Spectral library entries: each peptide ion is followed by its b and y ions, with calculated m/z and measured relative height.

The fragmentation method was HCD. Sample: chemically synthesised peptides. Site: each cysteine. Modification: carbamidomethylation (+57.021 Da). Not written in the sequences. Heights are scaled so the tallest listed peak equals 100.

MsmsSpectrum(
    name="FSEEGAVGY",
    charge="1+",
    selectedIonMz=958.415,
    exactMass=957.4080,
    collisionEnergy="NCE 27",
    mzs=np.array([182.081, 235.108, 239.103, 338.171, 364.150, 409.208, 466.230, 493.193, 550.214, 595.272, 621.251, 720.320, 724.315, 777.341]),
    intensities=np.array([8, 20, 21, 29, 28, 5, 11, 36, 20, 10, 100, 44, 4, 11]),
    ion=["y1", "b2", "y2", "y3", "b3", "y4", "y5", "b4", "b5", "y6", "b6", "b7", "y7", "b8"]
)

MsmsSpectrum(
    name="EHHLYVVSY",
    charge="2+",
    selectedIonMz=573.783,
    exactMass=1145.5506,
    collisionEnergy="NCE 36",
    mzs=np.array([182.081, 267.109, 269.113, 340.661, 390.195, 404.168, 517.252, 680.315, 779.383, 878.452]),
    intensities=np.array([100, 18, 73, 8, 7, 63, 56, 73, 47, 5]),
    ion=["y1", "b2", "y2", "b5++", "b6++", "b3", "b4", "b5", "b6", "b7"]
)

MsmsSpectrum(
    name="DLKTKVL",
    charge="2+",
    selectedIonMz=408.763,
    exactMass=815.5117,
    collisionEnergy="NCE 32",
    mzs=np.array([132.102, 229.118, 231.170, 294.708, 343.216, 351.250, 357.213, 359.265, 458.261, 460.313, 586.356, 588.408, 685.424]),
    intensities=np.array([95, 14, 19, 28, 23, 44, 14, 21, 35, 42, 30, 100, 19]),
    ion=["y1", "b2", "y2", "y5++", "b6++", "y6++", "b3", "y3", "b4", "y4", "b5", "y5", "b6"]
)

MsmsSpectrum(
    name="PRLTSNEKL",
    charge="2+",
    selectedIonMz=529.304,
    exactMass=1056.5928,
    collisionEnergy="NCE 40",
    mzs=np.array([132.102, 254.161, 260.197, 367.245, 468.293, 555.325, 669.368, 798.410, 926.505]),
    intensities=np.array([30, 15, 29, 27, 20, 31, 100, 94, 11]),
    ion=["y1", "b2", "y2", "b3", "b4", "b5", "b6", "b7", "b8"]
)

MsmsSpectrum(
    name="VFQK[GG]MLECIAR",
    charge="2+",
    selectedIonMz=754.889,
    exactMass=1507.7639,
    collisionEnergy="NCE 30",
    mzs=np.array([175.119, 246.156, 247.144, 359.240, 375.203, 519.271, 567.792, 617.341, 631.821, 648.313, 705.355, 748.381, 761.397, 861.465, 892.438, 990.508, 1134.576, 1262.634, 1263.622]),
    intensities=np.array([17, 19, 18, 9, 12, 32, 12, 12, 37, 51, 32, 7, 62, 5, 100, 3, 58, 27, 13]),
    ion=["y1", "y2", "b2", "y3", "b3", "y4", "y8++", "b4", "y9++", "y5", "y10++", "b5", "y6", "b6", "y7", "b7", "y8", "y9", "b9"]
)

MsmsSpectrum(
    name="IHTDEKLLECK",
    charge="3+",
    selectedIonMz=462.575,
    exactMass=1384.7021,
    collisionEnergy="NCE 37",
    mzs=np.array([147.113, 251.150, 275.139, 307.143, 352.198, 362.685, 395.728, 419.227, 436.186, 460.250, 467.225, 517.763, 549.270, 568.287, 596.267, 636.816, 662.354, 724.362, 790.449, 837.446, 919.492, 1034.519, 1135.566]),
    intensities=np.array([18, 68, 1, 100, 8, 6, 3, 1, 29, 3, 11, 2, 55, 7, 7, 3, 38, 5, 6, 2, 4, 3, 2]),
    ion=["y1", "b2", "y4++", "y2", "b3", "b6++", "y6++", "b7++", "y3", "y7++", "b4", "y8++", "y4", "y9++", "b5", "y10++", "y5", "b6", "y6", "b7", "y7", "y8", "y9"]
)

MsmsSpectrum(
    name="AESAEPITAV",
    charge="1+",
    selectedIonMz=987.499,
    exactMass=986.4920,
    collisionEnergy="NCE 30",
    mzs=np.array([201.087, 288.119, 290.171, 359.156, 488.199, 500.308, 585.251, 698.336, 799.383, 870.420]),
    intensities=np.array([17, 26, 27, 16, 15, 100, 10, 11, 8, 9]),
    ion=["b2", "b3", "y3", "b4", "b5", "y5", "b6", "b7", "b8", "b9"]
)